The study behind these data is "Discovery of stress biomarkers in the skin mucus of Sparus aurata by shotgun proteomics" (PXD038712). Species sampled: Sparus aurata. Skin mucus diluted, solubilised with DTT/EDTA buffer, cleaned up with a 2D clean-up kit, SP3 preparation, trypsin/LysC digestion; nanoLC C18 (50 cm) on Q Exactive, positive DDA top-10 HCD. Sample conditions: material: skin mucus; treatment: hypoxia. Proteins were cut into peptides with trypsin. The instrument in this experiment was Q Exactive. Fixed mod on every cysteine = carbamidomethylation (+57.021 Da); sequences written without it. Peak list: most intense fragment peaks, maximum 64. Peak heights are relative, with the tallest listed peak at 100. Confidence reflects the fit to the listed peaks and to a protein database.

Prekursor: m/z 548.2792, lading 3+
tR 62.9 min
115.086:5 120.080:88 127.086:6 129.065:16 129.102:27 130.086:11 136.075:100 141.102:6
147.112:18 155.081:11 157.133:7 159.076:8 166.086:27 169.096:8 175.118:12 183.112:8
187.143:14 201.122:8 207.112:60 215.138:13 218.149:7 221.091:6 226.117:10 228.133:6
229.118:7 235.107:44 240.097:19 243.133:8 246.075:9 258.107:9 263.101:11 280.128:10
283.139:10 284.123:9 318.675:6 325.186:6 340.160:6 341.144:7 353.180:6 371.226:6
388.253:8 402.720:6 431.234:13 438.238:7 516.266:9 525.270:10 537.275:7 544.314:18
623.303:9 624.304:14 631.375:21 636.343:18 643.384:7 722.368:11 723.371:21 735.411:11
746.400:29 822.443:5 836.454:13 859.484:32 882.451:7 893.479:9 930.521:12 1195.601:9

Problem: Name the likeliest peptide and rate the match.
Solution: KGHVDVVSASSAGPANF
How sure: secure
Not ruled out: none

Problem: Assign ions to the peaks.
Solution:
y1: 166.086
y2: 280.128
b5: 537.275
b6: 636.343
b6^2: 318.675
b7: 735.411
b8: 822.443
b9: 893.479
b13: 1195.601
y2-17: 263.101
b2-17: 169.096
b8-18^2: 402.720
b9-18^2: 438.238
b11-18^2: 525.270
int(AGP): 226.117
int(PAN): 283.139
int(GPAN): 340.160
imm. F: 120.080

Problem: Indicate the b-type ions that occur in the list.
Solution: b5, b6, b7, b8, b9 and b13.

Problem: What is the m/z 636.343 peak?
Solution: Assignment for m/z 636.343: b6, i.e. the first 6 residues (KGHVDV), charge 1+.

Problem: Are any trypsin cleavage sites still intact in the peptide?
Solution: 1 missed, following K1.

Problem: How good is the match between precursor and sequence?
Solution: m/z calculated: 548.2776. Resulting error: +2.8 ppm.